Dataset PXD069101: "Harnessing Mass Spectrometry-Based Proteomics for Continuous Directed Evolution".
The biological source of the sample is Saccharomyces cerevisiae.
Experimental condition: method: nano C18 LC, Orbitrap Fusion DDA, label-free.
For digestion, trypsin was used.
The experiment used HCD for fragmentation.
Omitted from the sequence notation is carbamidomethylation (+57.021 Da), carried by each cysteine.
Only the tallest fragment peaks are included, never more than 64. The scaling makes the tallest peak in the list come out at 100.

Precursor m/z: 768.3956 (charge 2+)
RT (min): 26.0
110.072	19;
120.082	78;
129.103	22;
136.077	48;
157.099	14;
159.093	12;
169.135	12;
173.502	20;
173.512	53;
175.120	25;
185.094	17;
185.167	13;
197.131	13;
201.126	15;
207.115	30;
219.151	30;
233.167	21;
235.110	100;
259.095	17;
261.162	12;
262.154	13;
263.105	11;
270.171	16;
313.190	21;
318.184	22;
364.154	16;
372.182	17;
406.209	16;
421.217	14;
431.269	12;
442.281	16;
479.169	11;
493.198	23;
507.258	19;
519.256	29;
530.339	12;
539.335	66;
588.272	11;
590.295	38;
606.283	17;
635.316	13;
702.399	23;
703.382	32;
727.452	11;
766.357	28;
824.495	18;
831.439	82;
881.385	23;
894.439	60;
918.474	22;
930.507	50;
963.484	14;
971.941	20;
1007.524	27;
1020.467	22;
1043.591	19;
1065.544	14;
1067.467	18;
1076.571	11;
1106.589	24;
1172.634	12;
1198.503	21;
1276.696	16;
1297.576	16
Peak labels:
- y1 +R, 175.12
- y4 +SQE, 519.26
- y5 +A, 590.30
- y6 +L, 703.38
- y7 +Q, 831.44
- y8 +V, 930.51
- y9 +L, 1043.59
- y10 +E, 1172.63
- b2 +SF, 235.11
- b3 +E, 364.15
- b4 +E, 493.20
- b5 +L, 606.28
- b5-H2O, 588.27
- a2, 207.12
- QLA internal, 313.19
- EEL internal, 372.18
- immonium F, 120.08
Sequence: SFEELVQLASQER
Certainty: confident
Molecular formula: C66H106N18O24
Calculated monoisotopic mass: 1534.7627 Da
Backbone bonds with an ion: 9 of 12
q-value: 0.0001
Protein match: Twinfilin-1 (TWF1, P53250)
Protein positions: 48-60
Observed mass: 1534.777 Da